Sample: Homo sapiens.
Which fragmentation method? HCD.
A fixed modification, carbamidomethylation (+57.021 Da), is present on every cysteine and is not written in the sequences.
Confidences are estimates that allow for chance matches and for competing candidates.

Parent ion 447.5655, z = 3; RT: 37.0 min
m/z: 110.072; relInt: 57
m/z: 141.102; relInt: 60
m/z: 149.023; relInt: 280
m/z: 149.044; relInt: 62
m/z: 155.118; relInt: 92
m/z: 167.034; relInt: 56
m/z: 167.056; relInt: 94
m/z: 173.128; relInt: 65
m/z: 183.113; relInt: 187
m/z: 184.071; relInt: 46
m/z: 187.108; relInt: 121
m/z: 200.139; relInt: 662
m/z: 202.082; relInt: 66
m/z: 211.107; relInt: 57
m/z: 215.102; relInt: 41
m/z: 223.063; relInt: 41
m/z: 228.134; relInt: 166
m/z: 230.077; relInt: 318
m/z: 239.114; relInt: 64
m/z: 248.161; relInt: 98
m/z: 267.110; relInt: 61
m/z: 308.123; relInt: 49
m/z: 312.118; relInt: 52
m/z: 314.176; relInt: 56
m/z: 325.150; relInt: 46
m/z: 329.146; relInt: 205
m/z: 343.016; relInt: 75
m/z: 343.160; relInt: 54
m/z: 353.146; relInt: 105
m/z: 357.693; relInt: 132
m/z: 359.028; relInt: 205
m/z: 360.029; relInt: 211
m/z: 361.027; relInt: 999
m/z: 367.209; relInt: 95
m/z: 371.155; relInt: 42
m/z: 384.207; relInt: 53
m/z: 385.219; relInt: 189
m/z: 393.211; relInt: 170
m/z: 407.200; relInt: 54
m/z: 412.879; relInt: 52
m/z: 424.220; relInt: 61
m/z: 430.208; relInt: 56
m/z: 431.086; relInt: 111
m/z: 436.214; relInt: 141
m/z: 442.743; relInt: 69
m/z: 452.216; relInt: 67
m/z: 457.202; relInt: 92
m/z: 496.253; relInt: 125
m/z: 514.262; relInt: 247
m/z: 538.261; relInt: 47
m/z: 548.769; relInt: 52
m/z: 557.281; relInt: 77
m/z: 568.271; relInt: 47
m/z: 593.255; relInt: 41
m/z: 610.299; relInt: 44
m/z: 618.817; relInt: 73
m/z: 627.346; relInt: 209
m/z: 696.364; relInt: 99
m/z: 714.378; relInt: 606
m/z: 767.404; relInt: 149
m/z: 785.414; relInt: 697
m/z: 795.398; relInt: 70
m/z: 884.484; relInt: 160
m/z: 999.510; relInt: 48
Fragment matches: 248.161 [y2], 385.219 [y3], 514.262 [y4], 627.346 [y5], 314.176 [y5++], 714.378 [y6], 357.693 [y6++], 785.414 [y7], 393.211 [y7++], 884.484 [y8], 442.743 [y8++], 999.510 [y9], 557.281 [y10++], 228.134 [b2], 457.202 [b4], 367.209 [y3-H2O], 496.253 [y4-H2O], 696.364 [y6-H2O], 767.404 [y7-H2O], 384.207 [y7-H2O++], 548.769 [y10-NH3++], 211.107 [b2-NH3], 325.150 [b3-NH3], 538.261 [b5-H2O], 200.139 [a2], 187.108 [internal-DV-CO], 202.082 [internal-ND-CO], 215.102 [internal-DV], 230.077 [internal-ND], 239.114 [internal-HT], 267.110 [internal-EH], 329.146 [internal-NDV], 343.160 [internal-LND], 110.072 [Imm-H]
Leading candidate: NLNDVASLEHTK
Probability: 0.99
Modified residues: none
Monoisotopic mass: 1339.6732 Da
Error: +1.1 ppm
Explained intensity: 60%
Cleavages seen: 9 of 11
Organism: Homo sapiens
Residues the ladder does not order: N1-L2, T11-K12